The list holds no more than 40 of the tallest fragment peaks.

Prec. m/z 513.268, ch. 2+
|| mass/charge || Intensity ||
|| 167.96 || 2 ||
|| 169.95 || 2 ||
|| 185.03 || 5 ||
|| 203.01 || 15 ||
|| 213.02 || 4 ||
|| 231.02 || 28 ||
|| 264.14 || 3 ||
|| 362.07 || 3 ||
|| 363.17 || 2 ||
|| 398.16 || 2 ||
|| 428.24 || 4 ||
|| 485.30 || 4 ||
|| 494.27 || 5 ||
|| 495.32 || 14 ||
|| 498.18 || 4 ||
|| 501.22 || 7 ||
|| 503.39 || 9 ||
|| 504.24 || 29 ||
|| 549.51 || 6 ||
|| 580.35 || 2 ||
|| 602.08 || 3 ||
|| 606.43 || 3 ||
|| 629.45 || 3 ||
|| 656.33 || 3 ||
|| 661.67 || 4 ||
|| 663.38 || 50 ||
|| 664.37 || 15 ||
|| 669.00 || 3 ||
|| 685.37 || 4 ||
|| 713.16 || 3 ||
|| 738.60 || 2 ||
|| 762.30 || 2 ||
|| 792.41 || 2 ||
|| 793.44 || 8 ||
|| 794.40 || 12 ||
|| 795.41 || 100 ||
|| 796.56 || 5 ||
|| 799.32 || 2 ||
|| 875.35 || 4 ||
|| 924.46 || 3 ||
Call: TEMDWVLK[Label:2H(4)] (99%)
Theoretical neutral mass: 1024.5201 Da
Bonds covered: 6 of 7
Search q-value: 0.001
Measured neutral mass: 1024.521 Da
Order not shown by the fragments: D4-W5
Ions assigned: 795.41 y6; 663.38 b5; 504.24 prec-H2O++; 231.02 b2; 664.37 y5; 203.01 a2; 796.56 y6 isotope; 213.02 b2-H2O; 875.35 b7; 924.46 y7; 264.14 y2; 362.07 b3; 762.30 b6

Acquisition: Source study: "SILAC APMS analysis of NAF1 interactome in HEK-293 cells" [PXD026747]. The sample originates from Homo sapiens. Protein cleavage by trypsin. Tandem mass spectra were obtained on LTQ Orbitrap Elite. Fragment masses are of low resolution, good to about 0.5 m/z.